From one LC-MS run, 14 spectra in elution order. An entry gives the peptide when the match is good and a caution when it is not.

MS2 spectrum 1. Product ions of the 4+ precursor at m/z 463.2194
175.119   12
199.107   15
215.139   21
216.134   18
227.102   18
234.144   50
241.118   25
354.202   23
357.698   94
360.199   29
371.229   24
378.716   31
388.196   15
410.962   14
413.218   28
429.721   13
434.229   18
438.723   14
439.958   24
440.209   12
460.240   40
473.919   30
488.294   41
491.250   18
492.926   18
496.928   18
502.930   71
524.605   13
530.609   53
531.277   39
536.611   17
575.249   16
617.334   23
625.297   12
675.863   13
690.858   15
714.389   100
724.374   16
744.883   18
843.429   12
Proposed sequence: GS[Phospho]TSSTRLHEPEKNAR
Probability: 30%
Other possibilities: GSTSS[Phospho]TRLHEPEKNAR, probability 25%; GSTS[Phospho]STRLHEPEKNAR, probability 20%; GST[Phospho]SSTRLHEPEKNAR, probability 15%; other, probability 10%
Too few site-determining ions to place the modification firmly.
Interpreted peaks for the leading candidate: {"175.119": "y1", "357.698": "y6²⁺", "360.199": "y3", "413.218": "y7-H2O²⁺", "438.723": "prec-H3PO4⁴⁺", "488.294": "y4", "617.334": "y5", "675.863": "y11²⁺", "714.389": "y6", "843.429": "y7"}

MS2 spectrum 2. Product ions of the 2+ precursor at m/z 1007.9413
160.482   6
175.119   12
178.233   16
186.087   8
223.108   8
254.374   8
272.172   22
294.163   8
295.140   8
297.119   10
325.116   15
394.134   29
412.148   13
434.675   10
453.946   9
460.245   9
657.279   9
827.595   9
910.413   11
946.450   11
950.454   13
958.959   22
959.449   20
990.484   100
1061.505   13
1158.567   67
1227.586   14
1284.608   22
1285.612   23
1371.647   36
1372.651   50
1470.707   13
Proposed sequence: QGSSSVSGS[Phospho]PAPSTSGTSTPR
Probability: 98%
Other possibilities: none
Cleavages seen: 5 of 20
Protein match: Voltage-dependent P/Q-type calcium channel subunit alpha-1A (Cacna1a, P97445)
Residues: 2212-2232
Interpreted peaks: {"175.119": "y1", "186.087": "b2", "272.172": "y2", "990.484": "y10", "1158.567": "y12", "1227.586": "y13-H3PO4", "1284.608": "y14-H3PO4", "1285.612": "y14-H3PO4 M+1", "1371.647": "y15-H3PO4", "1372.651": "y15-H3PO4 M+1", "1470.707": "y16-H3PO4"}

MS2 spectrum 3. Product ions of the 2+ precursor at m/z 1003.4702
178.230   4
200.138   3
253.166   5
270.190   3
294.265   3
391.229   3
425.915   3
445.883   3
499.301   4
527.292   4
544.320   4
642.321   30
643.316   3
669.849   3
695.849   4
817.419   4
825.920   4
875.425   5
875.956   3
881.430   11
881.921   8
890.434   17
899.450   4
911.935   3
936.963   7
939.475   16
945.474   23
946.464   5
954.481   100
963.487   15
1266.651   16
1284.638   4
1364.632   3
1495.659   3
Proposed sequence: IRQEDGQGPRPSS[Phospho]IEEK
Probability: 55%
Other possibilities: IRQEDGQGPRPS[Phospho]SIEEK, probability 35%
Too few site-determining ions to place the modification firmly.
Protein match: Caskin-1 (Caskin1, Q6P9K8)
Residues: 1390-1406
Interpreted peaks for the leading candidate: {"253.166": "b2-NH3", "270.190": "b2", "499.301": "a4", "527.292": "b4", "642.321": "b5", "695.849": "b13-H3PO4²⁺", "881.430": "b16-H3PO4²⁺", "954.481": "prec-H3PO4²⁺", "1266.651": "y12-H3PO4", "1364.632": "y12"}

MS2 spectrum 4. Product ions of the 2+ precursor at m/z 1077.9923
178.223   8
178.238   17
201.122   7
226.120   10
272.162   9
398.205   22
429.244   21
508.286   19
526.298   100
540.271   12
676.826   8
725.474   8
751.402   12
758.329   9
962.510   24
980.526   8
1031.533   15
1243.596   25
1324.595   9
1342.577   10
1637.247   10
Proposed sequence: SLAASGAQQPDS[Phospho]PGGPQPPGQK
Probability: 90%
Other possibilities: none
Cleavages seen: 6 of 21
Protein match: Intracellular hyaluronan-binding protein 4 (Habp4, Q9JKS5)
Residues: 97-118
Interpreted peaks: {"201.122": "b2", "226.120": "int(QP)", "272.162": "b3", "429.244": "y4", "526.298": "y5", "540.271": "b7-H2O", "751.402": "y7", "962.510": "y10", "1031.533": "y11-H3PO4", "1243.596": "y13-H3PO4"}

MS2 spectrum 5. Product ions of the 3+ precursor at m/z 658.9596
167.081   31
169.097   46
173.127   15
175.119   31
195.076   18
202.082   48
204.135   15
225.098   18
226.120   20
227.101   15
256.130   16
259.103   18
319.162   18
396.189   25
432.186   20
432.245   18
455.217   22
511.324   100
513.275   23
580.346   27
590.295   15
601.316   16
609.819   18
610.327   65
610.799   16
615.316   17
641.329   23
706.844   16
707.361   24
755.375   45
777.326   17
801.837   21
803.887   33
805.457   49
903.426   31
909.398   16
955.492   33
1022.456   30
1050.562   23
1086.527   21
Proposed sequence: SNPS[Phospho]PPSAAMGSAVQHSAAK
Probability: 85%
Other possibilities: other, probability 15%
Cleavages seen: 7 of 19
Protein match: Nuclear pore complex protein Nup214 (Nup214, Q80U93)
Residues: 1136-1155
Interpreted peaks: {"202.082": "b2", "513.275": "y5", "641.329": "y6", "706.844": "y15²⁺", "755.375": "y16²⁺", "955.492": "y10", "1086.527": "y11"}

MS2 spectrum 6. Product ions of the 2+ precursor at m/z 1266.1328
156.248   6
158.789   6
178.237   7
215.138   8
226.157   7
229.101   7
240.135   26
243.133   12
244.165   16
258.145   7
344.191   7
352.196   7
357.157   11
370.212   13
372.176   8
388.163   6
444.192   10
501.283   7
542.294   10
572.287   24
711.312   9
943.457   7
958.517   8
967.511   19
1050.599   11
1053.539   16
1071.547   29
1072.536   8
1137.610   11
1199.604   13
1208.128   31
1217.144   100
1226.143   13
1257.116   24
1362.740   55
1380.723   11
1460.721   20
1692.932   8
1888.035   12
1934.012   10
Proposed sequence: ELEKPMQSKPQSPVIQATAGS[Phospho]PK
Probability: 98%
Other possibilities: none
Cleavages seen: 6 of 22
Protein match: Brefeldin A-inhibited guanine nucleotide-exchange protein 2 (Arfgef2, A2A5R2)
Residues: 207-229
Interpreted peaks: {"215.138": "a2", "226.157": "y2-H2O", "229.101": "int(PM)", "240.135": "int(EK-H2O)", "243.133": "b2", "244.165": "y2", "258.145": "int(EK)", "344.191": "int(QSK)", "357.157": "int(PMQ)", "370.212": "y4-H3PO4", "372.176": "b3", "444.192": "int(PMQS)", "542.294": "y6-H3PO4", "572.287": "int(PMQSK)", "711.312": "y7", "943.457": "b8", "967.511": "y19-H3PO4²⁺", "1050.599": "y11-H3PO4", "1053.539": "b9-H2O", "1071.547": "b9", "1137.610": "y12-H3PO4", "1217.144": "prec-H3PO4²⁺", "1257.116": "prec-H2O²⁺", "1362.740": "y14-H3PO4", "1460.721": "y14", "1934.012": "y19-H3PO4"}

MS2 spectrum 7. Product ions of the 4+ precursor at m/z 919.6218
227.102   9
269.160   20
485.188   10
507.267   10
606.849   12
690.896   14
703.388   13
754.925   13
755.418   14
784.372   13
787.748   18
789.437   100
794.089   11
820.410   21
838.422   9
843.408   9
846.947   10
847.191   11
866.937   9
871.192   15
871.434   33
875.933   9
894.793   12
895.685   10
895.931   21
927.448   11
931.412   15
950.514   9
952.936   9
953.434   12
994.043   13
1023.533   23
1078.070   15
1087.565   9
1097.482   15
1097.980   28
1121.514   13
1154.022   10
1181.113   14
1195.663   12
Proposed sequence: ES[Phospho]ESDQEPEEEIGMTSEKNPQDEQERMEER
Probability: 30%
Other possibilities: ESES[Phospho]DQEPEEEIGMTSEKNPQDEQERMEER, probability 25%; other, probability 45%
Too few site-determining ions to place the modification firmly.
Interpreted peaks for the leading candidate: {"952.936": "y15²⁺", "953.434": "y15²⁺ M+1", "1097.482": "y18²⁺", "1097.980": "y18²⁺ M+1", "1154.022": "y19²⁺"}

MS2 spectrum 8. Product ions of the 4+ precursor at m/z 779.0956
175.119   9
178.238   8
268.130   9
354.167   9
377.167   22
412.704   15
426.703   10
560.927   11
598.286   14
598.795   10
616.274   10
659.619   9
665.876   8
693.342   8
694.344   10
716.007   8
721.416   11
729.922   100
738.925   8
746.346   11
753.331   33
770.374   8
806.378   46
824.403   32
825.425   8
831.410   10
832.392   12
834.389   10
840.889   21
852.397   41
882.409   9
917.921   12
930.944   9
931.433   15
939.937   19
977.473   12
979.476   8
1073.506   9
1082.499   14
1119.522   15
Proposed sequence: EGTGRDHVPSTPTS[Phospho]PFGDSMESSTELRR
Probability: 90%
Other possibilities: none
Cleavages seen: 7 of 27
Protein match: Microtubule cross-linking factor 1 (Mtcl1, Q3UHU5)
Residues: 601-628
Interpreted peaks: {"175.119": "y1", "377.167": "b7²⁺", "426.703": "b8²⁺", "598.286": "y10²⁺", "616.274": "b6", "659.619": "y17³⁺", "753.331": "b7", "806.378": "y14²⁺", "824.403": "a8", "834.389": "b8-H2O", "840.889": "y15-H3PO4²⁺", "852.397": "b8", "931.433": "b9-H2O", "939.937": "y17-H3PO4²⁺", "1082.499": "y20-H3PO4²⁺", "1119.522": "b11-H2O"}

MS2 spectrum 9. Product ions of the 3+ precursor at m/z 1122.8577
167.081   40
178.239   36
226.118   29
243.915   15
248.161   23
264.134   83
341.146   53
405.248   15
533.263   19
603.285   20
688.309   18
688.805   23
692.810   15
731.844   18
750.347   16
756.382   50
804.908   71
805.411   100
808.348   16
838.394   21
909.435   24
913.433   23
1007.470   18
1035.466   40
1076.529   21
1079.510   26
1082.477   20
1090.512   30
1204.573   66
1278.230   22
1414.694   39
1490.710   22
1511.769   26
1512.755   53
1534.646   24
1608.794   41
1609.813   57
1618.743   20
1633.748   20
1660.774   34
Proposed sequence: TS[Phospho]PGEERGPWPQDLQPPPLPGHHKDEQEK
Probability: 70%
Other possibilities: T[Phospho]SPGEERGPWPQDLQPPPLPGHHKDEQEK, probability 20%
Too few site-determining ions to place the modification firmly.
Protein match: Spectrin beta chain (Sptb, Q3UGX2)
Residues: 2113-2141
Interpreted peaks for the leading candidate: {"341.146": "int(PQD)", "405.248": "int(PPPL)", "533.263": "y4", "756.382": "y13²⁺", "804.908": "y14²⁺", "805.411": "y14²⁺ M+1", "913.433": "y7", "1079.510": "b10-H3PO4", "1090.512": "y9-NH3", "1204.573": "y10", "1414.694": "y12", "1511.769": "y13", "1608.794": "y14", "1660.774": "b15-H3PO4"}

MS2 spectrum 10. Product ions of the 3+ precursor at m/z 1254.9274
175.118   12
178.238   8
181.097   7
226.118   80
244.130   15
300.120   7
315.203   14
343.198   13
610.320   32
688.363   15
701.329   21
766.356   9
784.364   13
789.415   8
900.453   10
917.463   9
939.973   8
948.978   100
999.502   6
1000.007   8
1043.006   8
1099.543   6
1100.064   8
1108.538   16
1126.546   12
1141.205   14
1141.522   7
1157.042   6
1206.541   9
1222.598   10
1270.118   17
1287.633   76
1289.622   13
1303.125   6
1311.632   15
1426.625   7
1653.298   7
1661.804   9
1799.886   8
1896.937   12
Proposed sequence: ATAVPDSLC[Carbamidomethyl]KT[Phospho]PEDISTPPEGTKPC[Carbamidomethyl]LQTPVTSER
Probability: 80%
Other possibilities: ATAVPDS[Phospho]LC[Carbamidomethyl]KTPEDISTPPEGTKPC[Carbamidomethyl]LQTPVTSER, probability 5%
Too few site-determining ions to place the modification firmly.
Protein match: Ankyrin-2 (Ank2, Q8C8R3)
Residues: 3729-3762
Interpreted peaks for the leading candidate: {"175.118": "y1", "226.118": "b3-H2O", "244.130": "b3", "300.120": "int(PDS)", "315.203": "a4", "343.198": "b4", "610.320": "int(PPEGTK)", "688.363": "y6", "701.329": "int(PDSLC[Carbamidomethyl]K)", "789.415": "y7", "900.453": "y16²⁺", "917.463": "y8", "939.973": "y17-H2O²⁺", "948.978": "y17²⁺", "999.502": "y18²⁺", "1000.007": "y18²⁺ M+1", "1043.006": "y19²⁺", "1099.543": "y20²⁺", "1126.546": "b11-H3PO4", "1206.541": "b11-H2O", "1270.118": "y23²⁺", "1287.633": "y11", "1311.632": "y24-H3PO4²⁺", "1661.804": "y30-H3PO4²⁺", "1799.886": "y16", "1896.937": "y17"}

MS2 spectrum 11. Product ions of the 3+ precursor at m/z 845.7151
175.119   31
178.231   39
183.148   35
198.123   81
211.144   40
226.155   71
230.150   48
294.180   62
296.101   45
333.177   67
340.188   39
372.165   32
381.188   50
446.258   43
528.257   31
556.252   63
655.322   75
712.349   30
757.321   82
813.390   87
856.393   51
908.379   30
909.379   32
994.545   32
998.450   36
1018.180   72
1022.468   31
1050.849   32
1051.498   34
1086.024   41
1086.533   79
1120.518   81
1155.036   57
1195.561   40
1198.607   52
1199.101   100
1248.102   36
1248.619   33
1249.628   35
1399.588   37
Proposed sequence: KS[Phospho]PSEARQDVDLC[Carbamidomethyl]LVSSC[Carbamidomethyl]EFK
Probability: 85%
Other possibilities: other, probability 15%
Cleavages seen: 4 of 20
Protein match: Microtubule-associated protein 1B (Map1b, P14873)
Residues: 2067-2087
Interpreted peaks: {"198.123": "b2-H3PO4", "294.180": "y2", "296.101": "b2", "556.252": "y9-H2O²⁺", "757.321": "y6", "856.393": "y7", "1120.518": "y19²⁺", "1155.036": "y20-H3PO4²⁺", "1195.561": "b11-H3PO4"}

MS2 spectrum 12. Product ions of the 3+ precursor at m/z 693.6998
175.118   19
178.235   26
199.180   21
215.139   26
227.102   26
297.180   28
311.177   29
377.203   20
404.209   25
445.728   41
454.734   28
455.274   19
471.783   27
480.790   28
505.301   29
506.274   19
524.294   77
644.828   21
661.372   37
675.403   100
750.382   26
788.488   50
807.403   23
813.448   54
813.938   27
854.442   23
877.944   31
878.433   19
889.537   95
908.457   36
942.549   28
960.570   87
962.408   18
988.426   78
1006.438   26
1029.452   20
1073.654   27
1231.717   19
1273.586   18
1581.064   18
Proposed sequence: RNLAS[Phospho]PEGTLATLGLKTEK
Probability: 99%
Other possibilities: none
Cleavages seen: 9 of 18
Protein match: DmX-like protein 2 (Dmxl2, Q8BPN8)
Residues: 1852-1870
Interpreted peaks: {"215.139": "int(TL)", "227.102": "int(PE)", "311.177": "b6-H3PO4²⁺", "377.203": "y3", "404.209": "b8-H3PO4²⁺", "454.734": "b9-H3PO4²⁺", "455.274": "b4", "471.783": "y9-H2O²⁺", "480.790": "y9²⁺", "505.301": "y4", "524.294": "b5-H3PO4", "675.403": "y6", "750.382": "b7-H3PO4", "788.488": "y7", "807.403": "b8-H3PO4", "889.537": "y8", "908.457": "b9-H3PO4", "942.549": "y9-H2O", "960.570": "y9", "988.426": "b9-H2O", "1006.438": "b9", "1073.654": "y10", "1231.717": "y12", "1273.586": "b12-H2O"}

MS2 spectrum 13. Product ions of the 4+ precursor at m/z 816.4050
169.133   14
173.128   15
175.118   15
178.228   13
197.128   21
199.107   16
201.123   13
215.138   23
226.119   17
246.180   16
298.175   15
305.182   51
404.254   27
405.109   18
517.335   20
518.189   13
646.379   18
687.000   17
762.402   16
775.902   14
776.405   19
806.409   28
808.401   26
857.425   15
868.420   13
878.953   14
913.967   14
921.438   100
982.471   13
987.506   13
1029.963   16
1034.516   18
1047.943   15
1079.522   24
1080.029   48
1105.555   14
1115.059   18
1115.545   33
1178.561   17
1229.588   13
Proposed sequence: VPTISINKTEGC[Carbamidomethyl]HLYLSEDALDC[Carbamidomethyl]EIVSAK
Probability: 90%
Other possibilities: none
Cleavages seen: 13 of 28
Protein match: Adenylyl cyclase-associated protein 2 (Cap2, Q9CYT6)
Residues: 407-435
Interpreted peaks: {"169.133": "a2", "197.128": "b2", "199.107": "int(PT)", "201.123": "y2-NH3", "215.138": "int(TI)", "298.175": "b3", "305.182": "y3", "404.254": "y4", "405.109": "int(DC[Carbamidomethyl]E)", "517.335": "y5", "518.189": "int(LDC[Carbamidomethyl]E)", "646.379": "y6", "775.902": "b14²⁺", "776.405": "b14²⁺ M+1", "806.409": "y7", "857.425": "b15²⁺", "913.967": "b16²⁺", "921.438": "y8", "1034.516": "y9", "1079.522": "b19²⁺", "1080.029": "b19²⁺ M+1", "1105.555": "y10", "1115.059": "b20²⁺"}

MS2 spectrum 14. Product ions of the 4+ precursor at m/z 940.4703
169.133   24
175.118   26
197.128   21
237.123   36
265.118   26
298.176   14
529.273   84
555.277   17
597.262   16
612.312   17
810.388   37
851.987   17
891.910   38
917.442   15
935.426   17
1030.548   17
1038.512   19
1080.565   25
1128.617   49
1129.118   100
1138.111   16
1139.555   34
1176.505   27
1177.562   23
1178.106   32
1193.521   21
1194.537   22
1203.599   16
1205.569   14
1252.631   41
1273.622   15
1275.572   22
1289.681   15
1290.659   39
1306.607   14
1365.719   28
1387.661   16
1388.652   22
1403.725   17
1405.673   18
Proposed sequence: QHLGQQGADEEVIPVTQETVVLPIPVRDT[Phospho]PQER
Probability: 65%
Other possibilities: QHLGQQGADEEVIPVTQET[Phospho]VVLPIPVRDTPQER, probability 10%; QHLGQQGADEEVIPVT[Phospho]QETVVLPIPVRDTPQER, probability 10%
Too few site-determining ions to place the modification firmly.
Interpreted peaks for the leading candidate: {"175.118": "y1", "298.176": "int(PVT)", "529.273": "y4", "555.277": "int(PVTQE)", "597.262": "b11²⁺", "612.312": "y5-H3PO4", "935.426": "b9", "1030.548": "y18-H3PO4²⁺", "1128.617": "y20-H3PO4²⁺", "1129.118": "y20-H3PO4²⁺ M+1", "1176.505": "b11-NH3", "1178.106": "b22-NH3²⁺", "1193.521": "b11", "1275.572": "b12-NH3", "1289.681": "y11-H3PO4", "1387.661": "y11", "1388.652": "b13-NH3", "1403.725": "y24-H2O²⁺", "1405.673": "b13"}

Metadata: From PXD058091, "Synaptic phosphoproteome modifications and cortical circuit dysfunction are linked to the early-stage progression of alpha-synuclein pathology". Species sampled: Mus musculus. Recorded for this sample: strain: C57; material: sensorimotor cortex homogenate; treatment: alpha-synuclein preformed fibrils; time: 3 months post-injection; extract: phosphopeptide enrichment (PolyMAC). The sample was digested using trypsin. Instrument: Orbitrap Fusion Lumos; fragmentation: HCD.